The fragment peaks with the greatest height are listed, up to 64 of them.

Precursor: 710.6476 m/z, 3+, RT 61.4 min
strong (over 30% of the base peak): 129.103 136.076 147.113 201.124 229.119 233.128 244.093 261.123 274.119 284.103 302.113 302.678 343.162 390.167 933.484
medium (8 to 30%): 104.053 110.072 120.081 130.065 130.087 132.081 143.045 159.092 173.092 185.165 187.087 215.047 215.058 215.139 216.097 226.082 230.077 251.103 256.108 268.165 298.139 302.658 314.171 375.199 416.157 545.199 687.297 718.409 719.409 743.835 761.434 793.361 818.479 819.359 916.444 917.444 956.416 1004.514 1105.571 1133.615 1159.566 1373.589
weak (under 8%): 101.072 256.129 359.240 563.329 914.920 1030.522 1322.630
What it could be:
1. DWNEVIGMTQHNTNDNNK 99%
Modified residues: none | Theoretical neutral mass: 2128.9232 Da | Precursor error: -1.1 ppm | Backbone bonds with an ion: 9 of 17 | Neutral mass: 2128.921 Da
Peak assignments:
101.072,immonium Q
104.053,immonium M
110.072,immonium H
129.103,y1-H2O
130.087,y1-NH3
147.113,y1
159.092,immonium W
274.119,a2
284.103,b2-H2O
302.113,b2
343.162,int. NEV
375.199,y3
416.157,b3
545.199,b4
687.297,y12++
743.835,y13++
819.359,y7
914.920,y16++
956.416,y8
1373.589,y12

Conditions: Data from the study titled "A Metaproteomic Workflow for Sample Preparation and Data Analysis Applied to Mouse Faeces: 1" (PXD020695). Methodological study of metaproteomics on mouse faeces, assessing sample preparation (with or without low speed centrifugation to remove debris) and data analysis strategies such as metagenome-derived versus single-organism databases and one- versus two-step searches. Metaproteome results are compared with metagenome taxonomy and function. Faecal microbial cells extracted in phosphate/Tween buffer, SDS lysis with bead beating, acetone/methanol precipitation, LysC/trypsin digestion, C18 StageTips; EASY-nLC 1200 with 20 cm C18 column, 113 min gradient, Q Exactive HF top-12 DDA with HCD. Sample conditions: organism: mouse gut metagenome; material: faeces. Digestion: trypsin. Fragmentation by HCD; spectra measured on Q Exactive HF.